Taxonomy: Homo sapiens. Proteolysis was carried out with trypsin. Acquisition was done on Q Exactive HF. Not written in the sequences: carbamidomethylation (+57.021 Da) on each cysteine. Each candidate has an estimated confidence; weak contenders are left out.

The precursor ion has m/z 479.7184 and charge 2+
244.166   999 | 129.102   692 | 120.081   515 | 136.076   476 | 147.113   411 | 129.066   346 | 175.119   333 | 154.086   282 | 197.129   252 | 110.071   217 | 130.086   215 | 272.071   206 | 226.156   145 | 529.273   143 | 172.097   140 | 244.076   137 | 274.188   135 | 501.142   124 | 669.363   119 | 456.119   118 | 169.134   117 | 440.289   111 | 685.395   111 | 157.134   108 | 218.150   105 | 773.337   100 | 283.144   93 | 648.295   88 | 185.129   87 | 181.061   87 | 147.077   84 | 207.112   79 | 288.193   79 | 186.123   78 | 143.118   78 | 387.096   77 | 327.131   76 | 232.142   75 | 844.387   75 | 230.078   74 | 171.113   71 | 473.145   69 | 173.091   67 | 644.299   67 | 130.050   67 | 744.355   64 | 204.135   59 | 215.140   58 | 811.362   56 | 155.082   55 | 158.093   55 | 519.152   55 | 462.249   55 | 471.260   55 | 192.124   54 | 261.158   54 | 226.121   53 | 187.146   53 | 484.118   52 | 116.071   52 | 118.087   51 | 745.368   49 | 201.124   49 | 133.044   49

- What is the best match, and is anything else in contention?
  ECDNPVPK
ID confidence: 99%

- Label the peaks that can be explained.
  * 244.166 = y2
* 129.102 = y1-H2O
* 147.113 = y1
* 130.086 = y1-NH3
* 272.071 = b2-H2O
* 226.156 = y2-H2O
* 501.142 = b4-H2O
* 669.363 = y6
* 440.289 = y4
* 387.096 = b3-H2O
* 327.131 = DNP internal
* 519.152 = b4
* 133.044 = imm(C(cam))

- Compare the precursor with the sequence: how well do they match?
  theoretical_mz=479.7186; error=-0.3 ppm.